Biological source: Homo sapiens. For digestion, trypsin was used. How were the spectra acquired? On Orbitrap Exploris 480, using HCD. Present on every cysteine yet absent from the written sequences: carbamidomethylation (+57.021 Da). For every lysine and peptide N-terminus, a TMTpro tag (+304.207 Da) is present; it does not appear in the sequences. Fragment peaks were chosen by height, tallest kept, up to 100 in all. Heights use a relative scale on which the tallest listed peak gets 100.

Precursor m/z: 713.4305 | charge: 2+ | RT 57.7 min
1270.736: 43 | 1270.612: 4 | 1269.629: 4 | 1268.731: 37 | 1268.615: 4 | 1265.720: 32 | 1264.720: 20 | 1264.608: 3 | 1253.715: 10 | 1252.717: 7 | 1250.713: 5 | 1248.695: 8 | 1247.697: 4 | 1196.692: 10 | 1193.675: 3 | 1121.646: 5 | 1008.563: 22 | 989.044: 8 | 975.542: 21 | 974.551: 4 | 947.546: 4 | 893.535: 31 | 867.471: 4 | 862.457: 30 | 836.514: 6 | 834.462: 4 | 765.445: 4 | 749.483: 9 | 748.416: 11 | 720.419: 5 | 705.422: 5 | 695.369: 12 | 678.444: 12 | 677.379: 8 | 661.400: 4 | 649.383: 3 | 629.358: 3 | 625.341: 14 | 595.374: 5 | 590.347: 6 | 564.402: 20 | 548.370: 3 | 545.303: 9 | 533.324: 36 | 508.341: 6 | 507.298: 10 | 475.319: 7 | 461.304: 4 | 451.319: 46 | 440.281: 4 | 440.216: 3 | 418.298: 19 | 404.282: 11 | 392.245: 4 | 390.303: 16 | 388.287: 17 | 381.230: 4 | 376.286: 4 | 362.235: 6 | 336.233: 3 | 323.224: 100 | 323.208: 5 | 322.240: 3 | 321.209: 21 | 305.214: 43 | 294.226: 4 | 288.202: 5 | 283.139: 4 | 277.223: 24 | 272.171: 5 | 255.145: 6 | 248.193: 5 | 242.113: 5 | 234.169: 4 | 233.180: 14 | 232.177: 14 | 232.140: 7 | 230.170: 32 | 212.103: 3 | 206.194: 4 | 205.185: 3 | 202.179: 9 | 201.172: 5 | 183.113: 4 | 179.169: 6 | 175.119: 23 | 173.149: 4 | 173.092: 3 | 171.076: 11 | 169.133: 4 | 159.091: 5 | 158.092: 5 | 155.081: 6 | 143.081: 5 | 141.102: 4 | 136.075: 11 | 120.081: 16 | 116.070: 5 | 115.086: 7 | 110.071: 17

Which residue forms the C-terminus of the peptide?
It is lysine (K).

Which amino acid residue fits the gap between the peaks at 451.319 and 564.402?
Difference 113.083, in line with leucine or isoleucine (L/I) (residue mass 113.084).

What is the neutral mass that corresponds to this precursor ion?
Take the m/z, subtract 1.00728, multiply what remains by 2, and you get 1424.846 Da.

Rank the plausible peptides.
IDGSANLK
Match probability: 99%

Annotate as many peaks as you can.
ion	m/z
intact tag	305.214
a1	390.303
b1	418.298
y1	451.319
b2	533.324
y2	564.402
b3	590.347
a4	649.383
b4	677.379
y3	678.444
a5	720.419
b5	748.416
y4	749.483
a6	834.462
y5	836.514
b6	862.457
y6	893.535
a7	947.546
b7	975.542
y7	1008.563

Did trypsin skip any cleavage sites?
Missed sites: 0.

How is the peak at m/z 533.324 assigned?
The m/z 533.324 peak is b2, meaning the first 2 residues (ID), charge 1+.

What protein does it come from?
Sodium/potassium-transporting ATPase subunit beta-3 (ATP1B3, P54709), residues 252 to 259.